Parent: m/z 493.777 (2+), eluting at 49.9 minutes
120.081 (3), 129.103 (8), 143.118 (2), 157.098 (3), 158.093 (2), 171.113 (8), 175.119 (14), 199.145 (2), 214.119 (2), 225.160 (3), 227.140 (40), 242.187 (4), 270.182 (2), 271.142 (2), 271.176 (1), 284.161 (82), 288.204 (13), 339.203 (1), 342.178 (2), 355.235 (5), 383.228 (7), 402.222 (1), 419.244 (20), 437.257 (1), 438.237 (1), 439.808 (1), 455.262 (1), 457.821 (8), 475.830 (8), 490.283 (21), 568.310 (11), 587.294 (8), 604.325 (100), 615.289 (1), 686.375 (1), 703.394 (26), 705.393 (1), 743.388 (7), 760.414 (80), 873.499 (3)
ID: (+42.01)-ALGVNAMLR
Match probability: 0.99
Bond coverage: 8 of 8; Protein: Cellular retinoic acid-binding protein 1 (CRABP1, P29762); Protein's organism: Homo sapiens; Precursor neutral mass: 985.539 Da; Residues whose order the peaks leave open: none
Matched peaks:
129.10 int GV-CO
143.12 int LG-CO
157.10 int GV
158.09 y1-NH3+
171.11 int LG
175.12 y1+
199.15 a2+
214.12 int VN
227.14 b2+
270.18 int LGV
271.14 int GVN
271.18 y2-NH3+
284.16 b3+
288.20 y2+
342.18 int GVNA
355.24 a4+
383.23 b4+
402.22 y3-NH3+
419.24 y3+
437.26 y8++
490.28 y4+
568.31 b6+
587.29 y5-NH3+
604.33 y5+
703.39 y6+
743.39 y7-NH3+
760.41 y7+
873.50 y8+

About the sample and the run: The sample is from Homo sapiens. The proteins had been digested by trypsin. Fragmentation by HCD.